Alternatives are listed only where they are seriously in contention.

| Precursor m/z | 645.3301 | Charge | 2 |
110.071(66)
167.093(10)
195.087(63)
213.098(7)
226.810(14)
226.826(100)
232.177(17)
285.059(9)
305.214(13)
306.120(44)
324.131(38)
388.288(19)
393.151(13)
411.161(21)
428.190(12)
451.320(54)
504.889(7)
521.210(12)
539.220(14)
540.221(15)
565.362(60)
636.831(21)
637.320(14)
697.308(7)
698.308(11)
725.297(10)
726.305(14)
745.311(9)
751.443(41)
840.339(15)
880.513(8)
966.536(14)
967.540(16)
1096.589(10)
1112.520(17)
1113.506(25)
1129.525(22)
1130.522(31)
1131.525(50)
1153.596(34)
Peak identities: 451.320 y1 +K(tmtpro) | 565.362 y2 +N | 751.443 y3 +W | 966.536 y5 +SQ | 195.087 b2 +HG | 324.131 b3 +E | 411.161 b4 +S | 539.220 b5 +Q | 725.297 b6 +W | 306.120 b3-18 | 393.151 b4-18 | 521.210 b5-18 | 167.093 a2 | 697.308 a6 | 110.071 imm. H | 305.214 whole tag | 967.540 y5 isotope
Sequence: HGESQWNK(tmtpro)
ID confidence: confident, 99%
PTMs: a TMTpro tag on K8 | Chemical formula: C50[13C]7H85N15[15N]2O17 | Calculated monoisotopic mass: 1288.6485 Da | Intensity explained: 51% | Bonds covered: 6 of 7 | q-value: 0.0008 | Order not shown by the fragments: H1-G2

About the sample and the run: Digestion protease: trypsin. Spectra from Orbitrap Fusion Lumos.